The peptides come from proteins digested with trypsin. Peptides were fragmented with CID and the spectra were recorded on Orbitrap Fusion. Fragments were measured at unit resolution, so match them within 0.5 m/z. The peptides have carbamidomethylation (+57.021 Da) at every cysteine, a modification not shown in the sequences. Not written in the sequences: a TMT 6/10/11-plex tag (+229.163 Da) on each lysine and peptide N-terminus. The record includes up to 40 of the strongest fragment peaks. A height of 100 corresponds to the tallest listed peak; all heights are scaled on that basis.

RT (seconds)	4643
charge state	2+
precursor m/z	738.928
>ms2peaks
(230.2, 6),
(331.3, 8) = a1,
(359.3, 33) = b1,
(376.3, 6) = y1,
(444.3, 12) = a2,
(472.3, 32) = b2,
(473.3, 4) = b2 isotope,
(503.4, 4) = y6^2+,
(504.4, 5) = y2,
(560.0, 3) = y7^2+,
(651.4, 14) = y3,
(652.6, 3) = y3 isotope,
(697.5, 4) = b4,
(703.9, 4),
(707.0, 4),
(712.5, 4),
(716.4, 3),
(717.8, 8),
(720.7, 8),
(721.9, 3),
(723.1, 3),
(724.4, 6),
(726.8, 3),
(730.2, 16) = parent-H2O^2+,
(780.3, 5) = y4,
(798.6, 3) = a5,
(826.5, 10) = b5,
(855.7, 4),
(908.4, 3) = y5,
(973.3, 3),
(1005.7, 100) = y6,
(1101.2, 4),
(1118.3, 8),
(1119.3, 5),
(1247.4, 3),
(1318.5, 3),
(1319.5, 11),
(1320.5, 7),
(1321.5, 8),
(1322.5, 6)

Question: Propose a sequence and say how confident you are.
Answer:
  EIPQEFQK - secure, 99%

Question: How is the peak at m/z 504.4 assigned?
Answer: m/z 504.4 represents y2, namely the last 2 residues (QK), charge 1+.

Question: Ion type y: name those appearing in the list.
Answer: y1, y2, y3, y4, y5, y6 and y7.

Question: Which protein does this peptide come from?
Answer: Secretory carrier-associated membrane protein 3 (SCAMP3, O14828), residues 155 to 162.